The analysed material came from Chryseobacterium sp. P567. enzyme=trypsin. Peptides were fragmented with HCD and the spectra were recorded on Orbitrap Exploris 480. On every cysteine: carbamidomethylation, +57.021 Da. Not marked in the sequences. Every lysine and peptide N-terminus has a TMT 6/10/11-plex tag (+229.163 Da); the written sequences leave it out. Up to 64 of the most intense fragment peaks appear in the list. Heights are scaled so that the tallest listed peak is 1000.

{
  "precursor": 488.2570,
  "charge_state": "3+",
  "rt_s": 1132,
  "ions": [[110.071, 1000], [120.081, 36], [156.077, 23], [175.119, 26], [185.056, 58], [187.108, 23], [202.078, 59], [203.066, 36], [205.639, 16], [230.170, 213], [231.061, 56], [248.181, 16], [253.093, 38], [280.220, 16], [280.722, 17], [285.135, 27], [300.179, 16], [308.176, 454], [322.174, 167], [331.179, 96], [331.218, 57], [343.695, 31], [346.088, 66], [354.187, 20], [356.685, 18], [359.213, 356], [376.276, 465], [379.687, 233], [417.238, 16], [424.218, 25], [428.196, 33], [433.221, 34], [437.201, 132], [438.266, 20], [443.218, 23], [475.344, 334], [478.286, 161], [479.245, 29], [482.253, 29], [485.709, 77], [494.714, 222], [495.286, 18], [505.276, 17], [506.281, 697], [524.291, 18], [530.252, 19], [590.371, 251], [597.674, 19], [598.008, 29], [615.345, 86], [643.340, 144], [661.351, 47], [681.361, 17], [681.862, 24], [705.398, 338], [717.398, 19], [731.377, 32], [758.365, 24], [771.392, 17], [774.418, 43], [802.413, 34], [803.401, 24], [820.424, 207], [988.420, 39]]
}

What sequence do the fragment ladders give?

From precursor m/z 488.2570 and charge 3+, the neutral mass comes to 1461.749 Da.

y series, C-terminal end first, starting from the mass of water plus a proton (19.018):
y1 376.276: +357.258 = K(+229.16)
y2 475.344: +99.068 = V
y3 590.371: +115.027 = D
y4 705.398: +115.027 = D
y5 820.424: +115.026 = perhaps D
MH+ - last y ion: 642.33 = an unassigned stretch

b series, N-terminal end first, starting from the mass of a proton (1.007):
b1 359.213: +358.206 = E with the terminal +229.16
b2 506.281: +147.068 = F
b3 643.340: +137.059 = H
b4 758.365: +115.025 = perhaps D
b6 988.420: +230.055 = perhaps D + D
From the last b ion up to MH+ less water: 456.33 = a gap that may be K(+229.16) + V (this step gives no order)

So far the sequence reads EFH(115.025 Da)DDVK, with masses in place of the unread parts.

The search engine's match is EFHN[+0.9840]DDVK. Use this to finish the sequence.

115.025 Da is N[+0.9840], whose residues add up to 115.027.
The whole peptide comes to 1461.751 Da, against 1461.749 measured.

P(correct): 99%
Peak labels:
376.276  y1
475.344  y2
590.371  y3
705.398  y4
820.424  y5
479.245  y6(2+)
359.213  b1
506.281  b2
643.340  b3
322.174  b3(2+)
758.365  b4
379.687  b4(2+)
437.201  b5(2+)
988.420  b6
494.714  b6(2+)
802.413  y5-H2O
803.401  y5-NH3
428.196  b5-H2O(2+)
485.709  b6-H2O(2+)
331.218  a1
478.286  a2
615.345  a3
482.253  precursor-H2O(3+)
203.066  int(N[+0.9840]D-CO)
231.061  int(N[+0.9840]D)
253.093  int(HN[+0.9840])
285.135  int(FH)
346.088  int(N[+0.9840]DD)
110.071  immonium H
120.081  immonium F
230.170  whole tag